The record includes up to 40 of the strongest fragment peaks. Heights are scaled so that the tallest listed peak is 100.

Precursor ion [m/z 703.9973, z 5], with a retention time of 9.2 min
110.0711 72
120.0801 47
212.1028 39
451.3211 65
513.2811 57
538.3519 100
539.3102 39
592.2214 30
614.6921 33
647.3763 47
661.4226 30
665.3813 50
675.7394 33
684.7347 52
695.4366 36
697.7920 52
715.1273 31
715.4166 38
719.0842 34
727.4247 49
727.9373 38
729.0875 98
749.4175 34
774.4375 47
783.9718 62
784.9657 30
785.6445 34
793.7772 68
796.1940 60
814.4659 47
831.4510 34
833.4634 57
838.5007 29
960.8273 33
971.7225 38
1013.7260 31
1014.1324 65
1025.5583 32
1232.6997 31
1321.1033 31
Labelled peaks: 451.3211 -> y1, 538.3519 -> y2, 814.4659 -> y4, 1025.5583 -> y6, 513.2811 -> y6(2+), 727.4247 -> b7(2+), 783.9718 -> b8(2+), 647.3763 -> b11(3+), 774.4375 -> b14(3+), 110.0711 -> Imm-H, 120.0801 -> Imm-F
Proposed sequence: (tmtpro)-MNNK(tmtpro)PLFLHHVIMHGIPNFESK(tmtpro), 0.90
Formula: C143[13C]21H258N36[15N]6O38S2
Bonds covered: 8 of 21
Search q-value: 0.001
Taxon: Homo sapiens

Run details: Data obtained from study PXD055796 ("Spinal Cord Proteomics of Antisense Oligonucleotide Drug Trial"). Taxonomy: Homo sapiens. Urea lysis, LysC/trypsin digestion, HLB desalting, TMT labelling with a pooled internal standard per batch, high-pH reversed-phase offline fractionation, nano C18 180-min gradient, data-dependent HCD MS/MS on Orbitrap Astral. Conditions of this sample: run type: fraction series; material: spinal cord tissue; extract: high-pH reversed-phase peptide fraction; fraction: 58. Proteins were proteolysed with trypsin. Instrument: Orbitrap Astral; fragmentation: HCD.